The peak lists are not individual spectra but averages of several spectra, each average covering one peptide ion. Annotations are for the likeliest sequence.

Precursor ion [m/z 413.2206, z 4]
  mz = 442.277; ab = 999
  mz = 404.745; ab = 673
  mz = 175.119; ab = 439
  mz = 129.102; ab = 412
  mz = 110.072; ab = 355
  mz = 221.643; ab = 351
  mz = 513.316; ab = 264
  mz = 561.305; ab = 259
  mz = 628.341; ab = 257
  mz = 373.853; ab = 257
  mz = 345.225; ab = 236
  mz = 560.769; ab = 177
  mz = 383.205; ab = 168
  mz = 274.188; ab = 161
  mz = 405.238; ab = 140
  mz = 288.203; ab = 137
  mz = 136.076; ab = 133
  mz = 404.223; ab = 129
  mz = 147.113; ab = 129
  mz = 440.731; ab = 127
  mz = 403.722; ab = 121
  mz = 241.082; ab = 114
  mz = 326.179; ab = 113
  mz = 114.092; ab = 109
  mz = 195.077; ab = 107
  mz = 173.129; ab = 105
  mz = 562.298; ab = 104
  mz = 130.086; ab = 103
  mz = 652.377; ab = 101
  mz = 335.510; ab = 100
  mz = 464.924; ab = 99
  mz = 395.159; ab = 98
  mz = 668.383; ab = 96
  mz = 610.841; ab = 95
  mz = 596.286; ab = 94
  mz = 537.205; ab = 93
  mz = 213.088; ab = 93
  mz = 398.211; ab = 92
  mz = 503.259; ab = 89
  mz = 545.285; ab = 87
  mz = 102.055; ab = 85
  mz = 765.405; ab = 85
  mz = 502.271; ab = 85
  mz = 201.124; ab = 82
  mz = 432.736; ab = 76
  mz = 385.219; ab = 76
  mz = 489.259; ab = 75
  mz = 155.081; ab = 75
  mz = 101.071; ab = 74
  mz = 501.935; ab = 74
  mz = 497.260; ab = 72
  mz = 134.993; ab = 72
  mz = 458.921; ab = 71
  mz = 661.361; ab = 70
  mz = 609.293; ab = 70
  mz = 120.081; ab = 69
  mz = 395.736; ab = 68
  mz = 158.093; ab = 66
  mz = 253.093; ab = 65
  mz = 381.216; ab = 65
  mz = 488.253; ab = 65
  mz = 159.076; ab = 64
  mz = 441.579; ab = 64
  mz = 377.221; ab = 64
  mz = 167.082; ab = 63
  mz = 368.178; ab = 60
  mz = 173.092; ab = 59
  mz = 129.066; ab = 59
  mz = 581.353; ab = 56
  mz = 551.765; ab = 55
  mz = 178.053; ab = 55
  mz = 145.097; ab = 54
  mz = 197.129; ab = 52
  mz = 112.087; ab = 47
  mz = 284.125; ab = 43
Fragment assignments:
- y1, 175.119
- y2, 274.188
- y3, 345.225
- y4, 442.277
- y4 2+, 221.643
- y5, 513.316
- y6, 628.341
- y7, 765.405
- y7 2+, 383.205
- y8 2+, 432.736
- y9 2+, 497.260
- y10 2+, 561.305
- y11 2+, 610.841
- y12 2+, 661.361
- y13 3+, 464.924
- y1-NH3, 158.093
- y9-H2O 2+, 488.253
- b2-NH3, 241.082
- b9-NH3 2+, 503.259
- b10-NH3 2+, 560.769
- b11-NH3 2+, 596.286
- a1, 101.071
- int(AT-CO), 145.097
- int(AT-H2O), 155.081
- int(AT), 173.092
- int(TV-CO), 173.129
- int(TV), 201.124
- int(HD), 253.093
- int(DAP), 284.125
- imm E, 102.055
- imm H, 110.072
- imm R-NH3, 112.087
Match: QEATVKEVHDAPAVR - secure
PTMs: none | Formula: C70H116N22O24 | Backbone bonds with an ion: 13 of 14 | Source protein: Phospholipase A1 (pldA, P0A921) | Taxon: Escherichia coli

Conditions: Source organism: Escherichia coli. Fragmentation | HCD.